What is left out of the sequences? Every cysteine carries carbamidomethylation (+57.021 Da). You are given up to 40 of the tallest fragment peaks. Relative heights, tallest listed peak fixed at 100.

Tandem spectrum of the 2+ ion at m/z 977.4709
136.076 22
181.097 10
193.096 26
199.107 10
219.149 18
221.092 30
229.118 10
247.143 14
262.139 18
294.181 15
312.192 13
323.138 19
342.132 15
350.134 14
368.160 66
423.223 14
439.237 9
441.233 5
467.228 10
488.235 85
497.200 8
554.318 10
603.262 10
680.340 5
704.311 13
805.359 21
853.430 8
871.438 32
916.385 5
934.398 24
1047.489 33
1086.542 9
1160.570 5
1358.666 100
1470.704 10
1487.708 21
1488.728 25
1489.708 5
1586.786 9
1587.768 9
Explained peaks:
262.139	y2+ +DK
488.235	y4+ +PE
603.262	y5+ +D
704.311	y6+ +T
805.359	y7+ +T
934.398	y8+ +E
1047.489	y9+ +I
1160.570	y10+ +I
1358.666	y12+ +PT
1487.708	y13+ +E
1586.786	y14+ +V
221.092	b2+ +GY
368.160	b3+ +F
467.228	b4+ +V
916.385	y8-H2O+
193.096	a2+
439.237	a4+
181.097	int(PT-H2O)
199.107	int(PT)
219.149	int(FV-CO)
229.118	int(VE)
247.143	int(FV)
294.181	int(PTI-H2O)
312.192	int(PTI)
342.132	int(DPE)
441.233	int(EPTI)
554.318	int(PTIIE)
136.076	Y immonium
Suggested sequence: GYFVEPTIIETTDPEDK
Estimated probability: 99%
Other possibilities: nothing close
Molecular formula: C88H132N18O32; Explained intensity: 80%; Backbone bonds with an ion: 12 of 16; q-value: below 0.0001

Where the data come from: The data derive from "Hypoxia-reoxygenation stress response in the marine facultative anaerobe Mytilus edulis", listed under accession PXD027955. The sample was prepared from Mytilus edulis. Sample conditions: material: digestive gland mitochondria; extract: phosphoprotein enrichment; treatment: hypoxia-reoxygenation (10 min anoxia, 15 min reoxygenation). Proteins were subjected to digestion with trypsin. MS/MS acquired on Q Exactive.